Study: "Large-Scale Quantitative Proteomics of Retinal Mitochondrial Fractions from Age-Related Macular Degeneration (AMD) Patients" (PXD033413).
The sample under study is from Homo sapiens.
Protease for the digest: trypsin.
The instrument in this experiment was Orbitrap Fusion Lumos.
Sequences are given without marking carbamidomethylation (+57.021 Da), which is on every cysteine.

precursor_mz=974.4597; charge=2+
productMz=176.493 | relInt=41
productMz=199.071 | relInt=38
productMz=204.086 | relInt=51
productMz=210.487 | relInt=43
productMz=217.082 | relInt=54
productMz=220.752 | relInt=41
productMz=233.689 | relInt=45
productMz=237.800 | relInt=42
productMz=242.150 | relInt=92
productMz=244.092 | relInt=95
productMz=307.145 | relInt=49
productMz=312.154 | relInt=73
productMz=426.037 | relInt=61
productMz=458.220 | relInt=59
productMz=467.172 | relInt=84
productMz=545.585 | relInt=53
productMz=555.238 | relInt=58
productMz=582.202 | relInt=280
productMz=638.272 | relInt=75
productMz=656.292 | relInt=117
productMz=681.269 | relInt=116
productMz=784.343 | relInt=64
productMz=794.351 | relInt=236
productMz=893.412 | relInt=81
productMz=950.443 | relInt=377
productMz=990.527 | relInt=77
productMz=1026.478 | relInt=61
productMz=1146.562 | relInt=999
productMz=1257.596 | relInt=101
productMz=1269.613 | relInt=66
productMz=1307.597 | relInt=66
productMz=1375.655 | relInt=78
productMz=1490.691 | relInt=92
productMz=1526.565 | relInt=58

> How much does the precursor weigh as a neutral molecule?
M = (m/z − 1.00728) × 2 = 1946.905 Da.

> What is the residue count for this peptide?
Residue count: 17.

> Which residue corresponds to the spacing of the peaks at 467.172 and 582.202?
The gap amounts to 115.030; the matching residue is aspartate (D) at residue mass 115.027.

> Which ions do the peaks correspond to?
307.145 (y2) | 467.172 (y3) | 582.202 (y4) | 681.269 (y5) | 794.351 (y6) | 893.412 (y7) | 950.443 (y8) | 1146.562 (y10) | 1375.655 (y12) | 1490.691 (y13) | 217.082 (b2) | 458.220 (b4) | 1257.596 (y11-NH3) | 199.071 (b2-H2O) | 312.154 (b3-H2O) | 555.238 (b5-H2O) | 656.292 (b6-H2O) | 784.343 (b7-H2O) | 242.150 (internal LQ) | 244.092 (internal QD)

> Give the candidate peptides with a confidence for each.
{"ESLQDTQPVGVLVDCCK": "firm"}

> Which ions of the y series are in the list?
y2, y3, y4, y5, y6, y7, y8, y10, y12 and y13.

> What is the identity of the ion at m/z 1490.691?
For m/z 1490.691, the assignment is y13: the last 13 residues (DTQPVGVLVDCCK), charge 1+.

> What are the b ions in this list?
b2 and b4.